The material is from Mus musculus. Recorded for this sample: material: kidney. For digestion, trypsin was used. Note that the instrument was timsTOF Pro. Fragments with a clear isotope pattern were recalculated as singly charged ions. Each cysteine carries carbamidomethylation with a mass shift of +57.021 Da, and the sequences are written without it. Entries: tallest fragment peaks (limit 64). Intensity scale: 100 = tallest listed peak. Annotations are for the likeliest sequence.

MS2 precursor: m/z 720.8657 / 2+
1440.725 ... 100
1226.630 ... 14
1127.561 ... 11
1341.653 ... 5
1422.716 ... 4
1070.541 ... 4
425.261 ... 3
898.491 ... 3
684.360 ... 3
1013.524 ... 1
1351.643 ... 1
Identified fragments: 1440.725 -> prec+ | 1226.630 -> y10+ | 1127.561 -> y9+ | 1341.653 -> y11+ | 1070.541 -> y8+ | 425.261 -> y3+ | 898.491 -> y6+ | 684.360 -> y5+ | 1013.524 -> y7+
Proposed sequence: VDVGGDK(+86.04)CVHLR, fairly confident
Modified residues: hydroxyisobutyrylation on K7; Formula: C60H101N19O20S; Calculated mass: 1439.7191 Da; Error: -1.6 ppm; Backbone bonds with an ion: 8 of 11; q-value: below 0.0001; Source protein: Cystatin-B (Cstb, Q62426); Residues: 57-68; Taxon: Mus musculus; Measured neutral mass: 1439.717 Da; Residues the ladder does not order: C8-V9, H10-R12